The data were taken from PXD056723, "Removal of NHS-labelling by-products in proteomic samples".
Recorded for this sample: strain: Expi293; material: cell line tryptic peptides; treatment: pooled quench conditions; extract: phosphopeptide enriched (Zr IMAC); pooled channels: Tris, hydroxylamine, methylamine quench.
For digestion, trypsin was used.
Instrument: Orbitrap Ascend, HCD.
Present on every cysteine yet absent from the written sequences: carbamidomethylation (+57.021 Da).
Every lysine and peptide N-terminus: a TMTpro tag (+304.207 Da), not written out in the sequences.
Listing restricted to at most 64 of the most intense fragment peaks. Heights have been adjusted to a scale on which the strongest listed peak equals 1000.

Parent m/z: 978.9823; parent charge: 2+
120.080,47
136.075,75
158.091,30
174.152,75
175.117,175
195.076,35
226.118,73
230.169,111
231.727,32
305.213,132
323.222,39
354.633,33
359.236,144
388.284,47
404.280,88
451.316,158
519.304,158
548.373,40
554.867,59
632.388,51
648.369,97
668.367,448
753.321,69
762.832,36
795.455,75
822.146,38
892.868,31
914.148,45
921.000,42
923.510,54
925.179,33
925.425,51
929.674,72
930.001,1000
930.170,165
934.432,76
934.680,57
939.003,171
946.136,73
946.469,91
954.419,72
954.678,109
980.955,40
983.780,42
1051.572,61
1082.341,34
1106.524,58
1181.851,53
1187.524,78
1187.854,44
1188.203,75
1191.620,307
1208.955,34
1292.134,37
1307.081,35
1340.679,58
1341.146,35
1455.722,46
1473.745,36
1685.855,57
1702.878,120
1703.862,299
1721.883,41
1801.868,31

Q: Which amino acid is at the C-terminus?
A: Arginine, symbol R.

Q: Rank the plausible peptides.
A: VDLYQQAS[Phospho]PPDALR (prob. 0.99)

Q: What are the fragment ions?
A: 175.117 y1, 359.236 y3, 668.367 y6, 404.280 b1, 519.304 b2, 632.388 b3, 795.455 b4, 923.510 b5, 1051.572 b6, 158.091 y1-NH3, 1340.679 y12-H3PO4, 1455.722 y13-H3PO4, 1191.620 b8-H3PO4, 930.001 prec-H3PO4^2, 136.075 imm. Y, 305.213 intact tag